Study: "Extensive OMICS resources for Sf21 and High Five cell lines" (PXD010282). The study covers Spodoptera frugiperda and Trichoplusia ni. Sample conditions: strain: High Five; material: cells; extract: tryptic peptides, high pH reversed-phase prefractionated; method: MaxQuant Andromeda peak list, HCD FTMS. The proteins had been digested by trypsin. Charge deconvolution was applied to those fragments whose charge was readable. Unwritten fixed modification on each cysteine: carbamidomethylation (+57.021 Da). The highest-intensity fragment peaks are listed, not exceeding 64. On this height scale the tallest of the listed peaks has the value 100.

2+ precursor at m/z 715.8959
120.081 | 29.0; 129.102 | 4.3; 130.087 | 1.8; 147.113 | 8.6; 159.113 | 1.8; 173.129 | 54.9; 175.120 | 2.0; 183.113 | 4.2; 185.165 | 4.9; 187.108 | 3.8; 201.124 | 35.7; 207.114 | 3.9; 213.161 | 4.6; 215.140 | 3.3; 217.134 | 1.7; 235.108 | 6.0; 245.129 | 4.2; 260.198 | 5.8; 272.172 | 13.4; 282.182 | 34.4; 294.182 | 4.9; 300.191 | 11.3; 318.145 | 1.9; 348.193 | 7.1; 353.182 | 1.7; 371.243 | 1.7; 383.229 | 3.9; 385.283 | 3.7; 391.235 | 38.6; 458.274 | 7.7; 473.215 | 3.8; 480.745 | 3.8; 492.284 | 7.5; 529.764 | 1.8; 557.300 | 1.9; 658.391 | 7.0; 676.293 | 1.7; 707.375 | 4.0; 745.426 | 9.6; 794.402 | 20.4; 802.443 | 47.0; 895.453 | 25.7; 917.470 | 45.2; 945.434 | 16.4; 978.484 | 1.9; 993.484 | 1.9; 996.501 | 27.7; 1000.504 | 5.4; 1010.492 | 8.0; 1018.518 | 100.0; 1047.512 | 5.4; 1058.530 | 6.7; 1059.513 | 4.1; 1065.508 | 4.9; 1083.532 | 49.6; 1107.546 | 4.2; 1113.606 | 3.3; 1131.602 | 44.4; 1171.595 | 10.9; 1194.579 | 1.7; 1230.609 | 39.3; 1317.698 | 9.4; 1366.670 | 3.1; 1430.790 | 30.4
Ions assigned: y1 +R = 175.120, y2 +P = 272.172, y3 +V = 371.243, y4 +S = 458.274, y6 +SL = 658.391, y7 +S = 745.426, y8 +G = 802.443, y9 +D = 917.470, y10 +T = 1018.518, y11 +L = 1131.602, y13 +SV = 1317.698, b2 +IS = 201.124, b3 +V = 300.191, y10-18 = 1000.504, y11-18^2 = 557.300, b2-18 = 183.113, b3-18 = 282.182, a2 = 173.129, prec-17^2 = 707.375, prec = 1430.790, internal-SV-28 = 159.113, internal-VL-28 = 185.165, internal-SV = 187.108, internal-VL = 213.161, internal-LT = 215.140
Shortlist:
#1 ISVLTDGSSLSVPR [near certain]
PTMs: none
Calculated monoisotopic mass: 1429.7777 Da
Error: -0.3 ppm
Explained intensity: 56%
Cleavages seen: 12 of 13
Species: Trichoplusia ni